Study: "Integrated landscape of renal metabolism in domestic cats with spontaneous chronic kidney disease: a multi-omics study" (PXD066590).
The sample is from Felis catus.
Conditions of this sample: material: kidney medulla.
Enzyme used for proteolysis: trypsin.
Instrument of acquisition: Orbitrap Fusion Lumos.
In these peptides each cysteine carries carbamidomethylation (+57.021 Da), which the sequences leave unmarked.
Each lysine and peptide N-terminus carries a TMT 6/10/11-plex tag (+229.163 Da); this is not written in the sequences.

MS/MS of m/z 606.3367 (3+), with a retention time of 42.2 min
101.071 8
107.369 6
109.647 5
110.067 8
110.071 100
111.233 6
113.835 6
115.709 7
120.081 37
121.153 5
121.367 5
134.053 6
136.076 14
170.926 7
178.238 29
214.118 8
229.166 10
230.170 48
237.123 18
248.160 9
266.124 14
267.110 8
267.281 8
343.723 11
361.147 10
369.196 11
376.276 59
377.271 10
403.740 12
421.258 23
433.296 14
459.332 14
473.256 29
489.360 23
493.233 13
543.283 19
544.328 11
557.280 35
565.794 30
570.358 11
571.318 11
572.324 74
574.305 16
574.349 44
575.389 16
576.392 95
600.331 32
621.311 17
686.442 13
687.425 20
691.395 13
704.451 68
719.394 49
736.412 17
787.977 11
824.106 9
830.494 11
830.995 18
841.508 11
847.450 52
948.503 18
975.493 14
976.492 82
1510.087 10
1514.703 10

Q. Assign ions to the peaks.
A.
376.28 y1 +K
489.36 y2 +L
576.39 y3 +S
704.45 y4 +Q
841.51 y5 +H
421.26 y5++
473.26 b2 +EN
572.32 b3 +V
719.39 b4 +F
847.45 b5 +Q
976.49 b6 +E
557.28 b7++ +H
621.31 b8++ +Q
686.44 y4-H2O
687.43 y4-NH3
343.72 y4-H2O++
544.33 a3
691.40 a4
948.50 a6
600.33 parent-H2O+++
214.12 internal-NV
266.12 internal-HQ
267.11 internal-EH
101.07 imm. Q
110.07 imm. H
120.08 imm. F
230.17 cleaved tag

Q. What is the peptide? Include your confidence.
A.
1. ENVFQEHQSLK: 99%